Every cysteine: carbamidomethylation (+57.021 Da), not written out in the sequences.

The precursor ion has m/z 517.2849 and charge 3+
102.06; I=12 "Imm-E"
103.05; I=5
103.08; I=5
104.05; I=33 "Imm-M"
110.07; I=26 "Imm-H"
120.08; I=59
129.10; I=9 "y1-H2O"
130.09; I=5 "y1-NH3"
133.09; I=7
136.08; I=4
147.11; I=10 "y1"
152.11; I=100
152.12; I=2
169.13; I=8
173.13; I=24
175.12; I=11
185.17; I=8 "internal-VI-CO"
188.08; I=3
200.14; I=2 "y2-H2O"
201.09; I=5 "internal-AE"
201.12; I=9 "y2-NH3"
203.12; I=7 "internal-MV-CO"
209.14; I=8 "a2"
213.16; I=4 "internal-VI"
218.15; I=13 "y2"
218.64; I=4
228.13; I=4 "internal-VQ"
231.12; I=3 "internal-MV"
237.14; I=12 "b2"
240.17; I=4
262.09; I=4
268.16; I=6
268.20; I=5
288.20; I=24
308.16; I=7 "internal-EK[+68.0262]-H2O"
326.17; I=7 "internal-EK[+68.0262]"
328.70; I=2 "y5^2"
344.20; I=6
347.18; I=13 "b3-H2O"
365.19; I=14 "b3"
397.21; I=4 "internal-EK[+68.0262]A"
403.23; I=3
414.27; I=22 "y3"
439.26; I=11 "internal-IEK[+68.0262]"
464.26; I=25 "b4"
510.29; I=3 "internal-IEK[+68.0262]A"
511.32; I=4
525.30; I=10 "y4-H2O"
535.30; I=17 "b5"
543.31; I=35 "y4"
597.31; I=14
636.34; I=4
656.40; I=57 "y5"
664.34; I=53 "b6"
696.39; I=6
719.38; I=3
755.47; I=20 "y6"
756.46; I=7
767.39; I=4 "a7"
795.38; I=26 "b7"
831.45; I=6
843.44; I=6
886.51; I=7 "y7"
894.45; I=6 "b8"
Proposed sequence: HVQVAEMVIEK[+68.0262]AK
Est. probability: 99%
Cleavages seen: 11 of 12
Protein match: Transcription termination factor Rho (rho, P0AG32)
Taxon: Escherichia coli
Neutral mass: 1548.833 Da
Order not shown by the fragments: H1-V2

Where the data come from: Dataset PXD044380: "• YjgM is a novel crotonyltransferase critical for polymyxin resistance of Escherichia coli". Sample origin: Escherichia coli. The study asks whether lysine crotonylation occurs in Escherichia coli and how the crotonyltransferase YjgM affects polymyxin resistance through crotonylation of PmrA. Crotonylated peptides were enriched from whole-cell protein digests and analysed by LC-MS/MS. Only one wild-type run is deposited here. Sample conditions: material: whole-cell protein; genotype: wild type; extract: crotonyl-lysine peptide enrichment. Enzymatic digestion was performed using trypsin. Mass spectrometer: Q Exactive. Fragmentation method: HCD.